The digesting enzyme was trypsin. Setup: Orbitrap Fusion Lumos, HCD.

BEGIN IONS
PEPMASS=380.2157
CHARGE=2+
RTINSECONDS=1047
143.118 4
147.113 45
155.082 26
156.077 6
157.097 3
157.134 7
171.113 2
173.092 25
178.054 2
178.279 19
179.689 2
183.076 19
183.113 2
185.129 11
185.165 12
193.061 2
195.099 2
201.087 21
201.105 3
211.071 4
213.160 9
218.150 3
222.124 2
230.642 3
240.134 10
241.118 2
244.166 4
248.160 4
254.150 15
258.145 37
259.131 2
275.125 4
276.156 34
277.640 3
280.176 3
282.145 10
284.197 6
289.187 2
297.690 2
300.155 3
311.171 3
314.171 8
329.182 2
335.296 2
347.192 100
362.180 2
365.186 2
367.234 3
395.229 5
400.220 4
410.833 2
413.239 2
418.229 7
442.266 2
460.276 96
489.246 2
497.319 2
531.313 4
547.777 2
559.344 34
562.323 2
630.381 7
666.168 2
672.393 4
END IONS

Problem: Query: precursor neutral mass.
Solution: (m/z − 1.00728) × 2 = 758.417 Da.

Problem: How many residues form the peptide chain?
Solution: The peptide is 7 residues long.

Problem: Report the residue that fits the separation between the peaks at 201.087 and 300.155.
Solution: Subtraction gives 99.068, which matches the residue mass of valine (V) (99.068).

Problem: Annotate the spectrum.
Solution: y1 = 147.113, y2 = 276.156, y3 = 347.192, y4 = 460.276, y4^2 = 230.642, y5 = 559.344, y5^2 = 280.176, y6 = 630.381, b2 = 201.087, b3 = 300.155, b4 = 413.239, y2-H2O = 258.145, y2-NH3 = 259.131, y3-H2O = 329.182, y4-H2O = 442.266, b2-H2O = 183.076, b3-H2O = 282.145, b4-H2O = 395.229, a2 = 173.092, internal-AV-CO = 143.118, internal-LA-CO = 157.134, internal-AV = 171.113, internal-LA = 185.129, internal-VL-CO = 185.165, internal-VL = 213.160, internal-AVL = 284.197, internal-LAE = 314.171

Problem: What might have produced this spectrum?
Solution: EAVLAEK
How sure: 98%
Lower-ranked matches: none close

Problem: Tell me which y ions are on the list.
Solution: y1, y2, y3, y4, y5 and y6.

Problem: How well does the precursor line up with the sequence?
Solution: -0.8 ppm, based on a calculated m/z of 380.2160.

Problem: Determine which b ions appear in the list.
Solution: b2, b3 and b4.